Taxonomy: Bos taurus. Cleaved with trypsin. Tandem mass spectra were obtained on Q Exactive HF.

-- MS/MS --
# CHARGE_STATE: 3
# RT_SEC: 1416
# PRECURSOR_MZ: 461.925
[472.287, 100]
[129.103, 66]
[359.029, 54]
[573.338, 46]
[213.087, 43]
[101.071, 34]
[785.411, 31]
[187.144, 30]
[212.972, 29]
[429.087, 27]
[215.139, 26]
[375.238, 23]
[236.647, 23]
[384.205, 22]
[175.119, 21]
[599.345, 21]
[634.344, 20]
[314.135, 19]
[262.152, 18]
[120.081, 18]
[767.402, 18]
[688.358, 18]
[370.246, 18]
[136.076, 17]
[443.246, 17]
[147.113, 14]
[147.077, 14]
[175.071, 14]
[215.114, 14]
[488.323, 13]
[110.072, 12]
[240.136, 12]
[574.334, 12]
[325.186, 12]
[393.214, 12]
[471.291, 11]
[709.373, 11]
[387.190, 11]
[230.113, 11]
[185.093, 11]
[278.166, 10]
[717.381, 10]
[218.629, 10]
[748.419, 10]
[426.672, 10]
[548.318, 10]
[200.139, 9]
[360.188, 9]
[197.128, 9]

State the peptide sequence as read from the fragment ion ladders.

Precursor m/z 461.925 at 3+ works out to 1382.753 Da neutral mass.

We read the y series from the C-terminus, starting from water plus a proton (19.018):
y1 175.119: +156.101 = R
y2 262.152: +87.033 = S
y3 375.238: +113.086 = L/I
y4 472.287: +97.049 = P
y5 573.338: +101.051 = T
y6 688.358: +115.020 = D
y7 785.411: +97.053 = P
Delta mass, final y ion to intact peptide (MH+): 598.35 = a stretch that the mass alone does not identify

Here is the b series, read from the N-terminus and starting from a proton (1.007):
b(n) 370.246: +369.239 = a stretch that the mass alone does not identify
b(n) 471.291: +101.045 = T
b(n) 599.345: +128.054 = Q

Sequence with mass gaps: (369.239 Da)TQPDTPLSR. L = Leu or Ile.

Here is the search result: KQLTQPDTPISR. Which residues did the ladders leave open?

Gap 369.239 -> KQL (369.238)
Whole peptide: calculated 1382.752 Da, measured 1382.753.

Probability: 99%
What each peak is:
ion	m/z
immonium Q	101.071
b2-H2O++	120.081
y1	175.119
int PD-CO	185.093
int LT-CO	187.144
int LT-H2O	197.128
int PD	213.087
int LT	215.139
int TQ	230.113
y4++	236.647
b2-NH3	240.136
y2	262.152
y5-H2O++	278.166
int PDT	314.135
b3	370.246
y3	375.238
y7-H2O++	384.205
y7++	393.214
b4	471.291
y4	472.287
y5	573.338
b5	599.345
y6	688.358
y7-H2O	767.402
y7	785.411